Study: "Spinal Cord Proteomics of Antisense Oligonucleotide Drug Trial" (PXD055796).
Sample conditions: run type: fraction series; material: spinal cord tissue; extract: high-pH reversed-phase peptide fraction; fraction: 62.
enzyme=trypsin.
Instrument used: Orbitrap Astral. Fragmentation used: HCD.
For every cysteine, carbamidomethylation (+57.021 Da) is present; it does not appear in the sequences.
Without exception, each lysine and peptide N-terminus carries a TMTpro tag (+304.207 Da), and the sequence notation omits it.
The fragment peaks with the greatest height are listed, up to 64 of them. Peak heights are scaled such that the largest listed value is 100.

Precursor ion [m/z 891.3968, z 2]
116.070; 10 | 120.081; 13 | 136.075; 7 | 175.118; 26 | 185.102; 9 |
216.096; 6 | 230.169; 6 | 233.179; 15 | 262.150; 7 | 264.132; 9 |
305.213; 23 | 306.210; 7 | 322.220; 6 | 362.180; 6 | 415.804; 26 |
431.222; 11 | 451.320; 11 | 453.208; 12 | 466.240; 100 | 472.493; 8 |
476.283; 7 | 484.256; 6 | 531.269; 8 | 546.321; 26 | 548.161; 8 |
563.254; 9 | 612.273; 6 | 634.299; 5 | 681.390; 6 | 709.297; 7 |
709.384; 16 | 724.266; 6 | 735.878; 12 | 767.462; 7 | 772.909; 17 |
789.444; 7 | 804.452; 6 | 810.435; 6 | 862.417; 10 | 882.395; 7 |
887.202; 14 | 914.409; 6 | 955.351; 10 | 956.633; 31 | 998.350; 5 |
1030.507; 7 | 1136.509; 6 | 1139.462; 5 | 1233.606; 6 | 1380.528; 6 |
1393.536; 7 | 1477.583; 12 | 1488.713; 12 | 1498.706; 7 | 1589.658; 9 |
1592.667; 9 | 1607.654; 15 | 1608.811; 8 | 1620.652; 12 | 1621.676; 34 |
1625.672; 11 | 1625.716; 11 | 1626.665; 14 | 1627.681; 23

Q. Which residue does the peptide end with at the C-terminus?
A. Arginine, written R.

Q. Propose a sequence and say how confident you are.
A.
1) PSGYTCACDSGFR (0.99)

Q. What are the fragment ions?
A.
imm(F): 120.081
imm(Y): 136.075
y1: 175.118
cleaved tag: 305.213
y3-NH3: 362.180
y4: 466.240
b3: 546.321
y5-H2O: 563.254
a4: 681.390
b4: 709.384
y6-NH3: 724.266
b5: 810.435
prec-H2O++: 882.395
y12: 1380.528
b12-H2O: 1589.658

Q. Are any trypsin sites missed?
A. It has none.

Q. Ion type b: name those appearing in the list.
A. b3, b4 and b5.